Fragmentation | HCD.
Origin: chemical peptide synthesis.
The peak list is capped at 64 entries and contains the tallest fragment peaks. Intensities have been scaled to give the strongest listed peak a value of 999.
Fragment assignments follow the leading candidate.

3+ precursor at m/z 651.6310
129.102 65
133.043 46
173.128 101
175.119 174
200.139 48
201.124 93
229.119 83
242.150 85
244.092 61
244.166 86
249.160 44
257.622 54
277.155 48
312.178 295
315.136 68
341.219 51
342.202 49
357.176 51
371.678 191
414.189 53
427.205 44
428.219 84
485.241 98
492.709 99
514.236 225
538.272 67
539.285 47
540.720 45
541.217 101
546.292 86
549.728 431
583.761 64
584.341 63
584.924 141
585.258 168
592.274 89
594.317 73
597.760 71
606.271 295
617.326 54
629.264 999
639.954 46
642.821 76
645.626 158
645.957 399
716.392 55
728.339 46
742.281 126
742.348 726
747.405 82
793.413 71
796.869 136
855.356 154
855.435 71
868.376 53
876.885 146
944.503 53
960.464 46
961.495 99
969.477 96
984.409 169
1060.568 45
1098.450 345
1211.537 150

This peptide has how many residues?
It contains 16 residues.

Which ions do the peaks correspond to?
175.119 = y1 +R | 312.178 = y2 +H | 427.205 = y3 +D | 514.236 = y4 +S | 257.622 = y4++ | 629.264 = y5 +D | 315.136 = y5++ | 742.348 = y6 +L | 371.678 = y6++ | 855.435 = y7 +L | 428.219 = y7++ | 969.477 = y8 +N | 485.241 = y8++ | 728.339 = y12++ | 796.869 = y13++ +H | 876.885 = y14++ +C(+57.02) | 584.924 = y14+++ | 201.124 = b2 +SL | 742.281 = b6 | 984.409 = b8 +IE | 492.709 = b8++ | 1098.450 = b9 +N | 549.728 = b9++ | 1211.537 = b10 +L | 606.271 = b10++ | 868.376 = y14-NH3++ | 540.720 = b9-H2O++ | 541.217 = b9-NH3++ | 597.760 = b10-NH3++ | 173.128 = a2 | 645.626 = parent-H2O+++ | 645.957 = parent-NH3+++ | 229.119 = internal-LD | 244.092 = internal-EN | 341.219 = internal-NLL | 342.202 = internal-LLD | 357.176 = internal-IEN | 133.043 = immonium C(cam) | 585.258 = y14+++ iso1

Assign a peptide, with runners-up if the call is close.
SLC(+57.02)HDEIENLLDSDHR (99%)